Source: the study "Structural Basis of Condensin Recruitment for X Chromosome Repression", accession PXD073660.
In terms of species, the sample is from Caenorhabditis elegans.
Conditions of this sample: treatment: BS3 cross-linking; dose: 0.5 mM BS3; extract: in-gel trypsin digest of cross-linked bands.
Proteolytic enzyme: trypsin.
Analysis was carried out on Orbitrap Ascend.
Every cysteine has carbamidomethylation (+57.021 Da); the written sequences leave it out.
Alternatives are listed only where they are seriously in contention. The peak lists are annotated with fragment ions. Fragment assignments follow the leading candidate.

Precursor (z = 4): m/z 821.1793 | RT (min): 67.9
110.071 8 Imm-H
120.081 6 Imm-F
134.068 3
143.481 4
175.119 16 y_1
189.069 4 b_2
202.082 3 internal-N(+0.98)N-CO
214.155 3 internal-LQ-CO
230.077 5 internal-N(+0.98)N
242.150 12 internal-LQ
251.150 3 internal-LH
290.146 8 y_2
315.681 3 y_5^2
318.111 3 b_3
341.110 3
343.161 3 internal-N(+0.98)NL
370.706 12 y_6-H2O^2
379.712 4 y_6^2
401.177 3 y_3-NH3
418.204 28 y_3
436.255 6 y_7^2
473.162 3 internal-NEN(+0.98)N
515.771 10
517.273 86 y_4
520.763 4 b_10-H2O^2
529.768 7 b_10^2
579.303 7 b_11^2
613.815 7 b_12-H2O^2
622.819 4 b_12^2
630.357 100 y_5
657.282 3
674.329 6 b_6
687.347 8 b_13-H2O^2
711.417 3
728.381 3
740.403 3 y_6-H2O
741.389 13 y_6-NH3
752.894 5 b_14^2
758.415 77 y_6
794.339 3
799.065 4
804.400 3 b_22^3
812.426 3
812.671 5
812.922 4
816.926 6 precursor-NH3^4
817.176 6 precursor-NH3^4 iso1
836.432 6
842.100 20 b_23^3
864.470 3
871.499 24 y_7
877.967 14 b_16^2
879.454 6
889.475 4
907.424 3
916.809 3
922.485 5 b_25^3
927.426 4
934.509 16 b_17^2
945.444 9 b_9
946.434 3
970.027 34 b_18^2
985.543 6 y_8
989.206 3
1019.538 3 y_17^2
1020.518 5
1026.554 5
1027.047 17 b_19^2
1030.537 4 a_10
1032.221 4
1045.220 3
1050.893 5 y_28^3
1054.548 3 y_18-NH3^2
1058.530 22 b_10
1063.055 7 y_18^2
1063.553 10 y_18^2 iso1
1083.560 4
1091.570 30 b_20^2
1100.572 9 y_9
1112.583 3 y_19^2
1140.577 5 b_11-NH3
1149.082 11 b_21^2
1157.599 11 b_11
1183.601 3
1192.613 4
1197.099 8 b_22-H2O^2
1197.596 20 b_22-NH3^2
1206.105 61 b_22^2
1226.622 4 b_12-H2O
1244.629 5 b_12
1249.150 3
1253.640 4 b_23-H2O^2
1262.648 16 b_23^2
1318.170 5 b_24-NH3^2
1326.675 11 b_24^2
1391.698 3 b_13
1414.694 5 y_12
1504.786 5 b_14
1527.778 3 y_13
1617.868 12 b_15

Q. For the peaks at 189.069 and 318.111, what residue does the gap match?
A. They sit 129.042 apart, and that matches glutamate (E) (residue mass 129.043).

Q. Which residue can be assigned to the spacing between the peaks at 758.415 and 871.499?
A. The gap equals 113.084 and corresponds to leucine or isoleucine (L/I), which has a residue mass of 113.084.

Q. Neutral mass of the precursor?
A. Applying (m/z − 1.00728) × 4 yields 3280.688 Da.

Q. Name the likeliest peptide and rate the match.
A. MGETVRPSSIVSFLLHIANEN(+0.98)NLQIVQDR, probability 98%

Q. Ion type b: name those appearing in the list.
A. b2, b3, b6, b9, b10, b11, b12, b13, b14, b15, b16, b17, b18, b19, b20, b21, b22, b23, b24 and b25.

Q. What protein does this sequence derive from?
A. Condensin complex subunit dpy-26 (dpy-26, G5EGE9), residues 1143 to 1171.

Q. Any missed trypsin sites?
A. The peptide contains none.